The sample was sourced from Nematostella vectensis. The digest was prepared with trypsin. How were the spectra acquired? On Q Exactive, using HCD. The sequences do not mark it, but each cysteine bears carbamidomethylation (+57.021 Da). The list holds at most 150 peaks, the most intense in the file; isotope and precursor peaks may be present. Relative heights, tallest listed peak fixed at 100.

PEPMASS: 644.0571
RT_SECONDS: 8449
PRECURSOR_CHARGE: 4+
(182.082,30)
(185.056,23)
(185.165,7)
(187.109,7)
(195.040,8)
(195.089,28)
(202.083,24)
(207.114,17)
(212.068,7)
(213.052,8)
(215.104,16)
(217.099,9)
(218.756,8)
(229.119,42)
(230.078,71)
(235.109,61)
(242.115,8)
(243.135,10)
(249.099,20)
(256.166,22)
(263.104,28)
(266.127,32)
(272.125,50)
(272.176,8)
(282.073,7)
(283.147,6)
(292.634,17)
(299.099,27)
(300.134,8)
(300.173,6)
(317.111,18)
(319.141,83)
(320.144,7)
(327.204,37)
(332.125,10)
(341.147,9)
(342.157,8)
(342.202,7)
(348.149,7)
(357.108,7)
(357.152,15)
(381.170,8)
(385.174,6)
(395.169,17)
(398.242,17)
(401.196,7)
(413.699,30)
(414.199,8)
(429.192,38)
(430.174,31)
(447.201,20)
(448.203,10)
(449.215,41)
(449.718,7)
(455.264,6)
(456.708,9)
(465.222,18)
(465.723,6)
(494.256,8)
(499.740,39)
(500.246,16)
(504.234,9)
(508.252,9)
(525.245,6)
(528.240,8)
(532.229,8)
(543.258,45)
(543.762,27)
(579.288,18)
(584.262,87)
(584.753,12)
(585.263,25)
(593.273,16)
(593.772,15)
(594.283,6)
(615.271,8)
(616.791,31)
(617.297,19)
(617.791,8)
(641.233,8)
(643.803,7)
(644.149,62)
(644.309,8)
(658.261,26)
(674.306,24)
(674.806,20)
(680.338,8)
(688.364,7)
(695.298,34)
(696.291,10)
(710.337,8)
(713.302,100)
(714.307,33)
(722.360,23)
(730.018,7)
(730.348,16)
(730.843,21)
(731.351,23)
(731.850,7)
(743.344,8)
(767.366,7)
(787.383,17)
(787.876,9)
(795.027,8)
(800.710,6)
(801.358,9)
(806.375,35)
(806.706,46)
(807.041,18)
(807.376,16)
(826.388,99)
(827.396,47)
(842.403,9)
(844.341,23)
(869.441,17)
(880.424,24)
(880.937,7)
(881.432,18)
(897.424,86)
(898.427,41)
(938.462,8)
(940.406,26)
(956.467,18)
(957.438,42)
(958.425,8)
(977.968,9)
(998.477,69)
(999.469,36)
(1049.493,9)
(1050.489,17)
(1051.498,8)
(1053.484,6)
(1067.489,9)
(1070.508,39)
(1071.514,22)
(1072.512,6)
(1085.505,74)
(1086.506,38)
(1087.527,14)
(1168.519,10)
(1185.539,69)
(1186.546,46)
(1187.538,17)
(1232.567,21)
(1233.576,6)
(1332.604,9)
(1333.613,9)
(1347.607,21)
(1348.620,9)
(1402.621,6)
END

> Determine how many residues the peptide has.
22 residues.

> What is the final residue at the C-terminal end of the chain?
The residue is tyrosine (Y).

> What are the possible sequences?
GVDNSFGHWLLDFSTAIEHQHY
How sure: secure, 99%
Lower-ranked matches: n/a

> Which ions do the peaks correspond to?
182.082 (y1) | 187.109 (int. VD-28) | 195.089 (int. GH) | 202.083 (int. NS) | 207.114 (int. SF-28) | 215.104 (int. VD) | 217.099 (int. SF-18) | 229.119 (int. LD) | 230.078 (int. DN) | 235.109 (int. SF) | 243.135 (int. IE) | 263.104 (int. DF) | 266.127 (int. HQ) | 272.125 (b3) | 272.176 (int. WL-28) | 292.634 (y4^2) | 299.099 (int. DNS-18) | 300.173 (int. WL) | 317.111 (int. DNS) | 319.141 (y2) | 320.144 (y2 M+1) | 342.157 (int. FGH) | 342.202 (int. LLD) | 348.149 (y5-18^2) | 357.152 (y5^2) | 381.170 (int. GHW) | 395.169 (int. EHQ) | 413.699 (y6^2) | 414.199 (y6^2 M+1) | 429.192 (y3-18) | 430.174 (y3-17) | 447.201 (y3) | 448.203 (y3 M+1) | 449.215 (y7^2) | 449.718 (y7^2 M+1) | 494.256 (int. GHWL) | 499.740 (y8^2) | 500.246 (y8^2 M+1) | 508.252 (int. IEHQ) | 528.240 (int. FGHW) | 532.229 (int. EHQH) | 543.258 (y9^2) | 543.762 (y9^2 M+1) | 584.262 (y4) | 585.263 (y4 M+1) | 616.791 (y10^2) | 617.297 (y10^2 M+1) | 674.306 (y11^2) | 674.806 (y11^2 M+1) | 695.298 (y5-18) | 713.302 (y5) | 714.307 (y5 M+1) | 730.018 (y18^3) | 730.348 (y18^3 M+1) | 730.843 (y12^2) | 731.351 (y12^2 M+1) | 731.850 (y12^2 M+2) | 787.383 (y13^2) | 806.375 (y20^3) | 806.706 (y20^3 M+1) | 807.041 (y20^3 M+2) | 807.376 (y20^3 M+3) | 826.388 (y6) | 827.396 (y6 M+1) | 880.424 (y14^2) | 897.424 (y7) | 898.427 (y7 M+1) | 998.477 (y8) | 1067.489 (y9-18) | 1085.505 (y9) | 1086.506 (y9 M+1) | 1232.567 (y10) | 1233.576 (y10 M+1) | 1347.607 (y11) | 1348.620 (y11 M+1)

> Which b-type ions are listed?
b3.

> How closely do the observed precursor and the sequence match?
Error +8.6 ppm vs. calculated m/z 644.0516.

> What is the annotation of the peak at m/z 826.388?
m/z 826.388 is due to y6, that is, the last 6 residues (IEHQHY), charge 1+.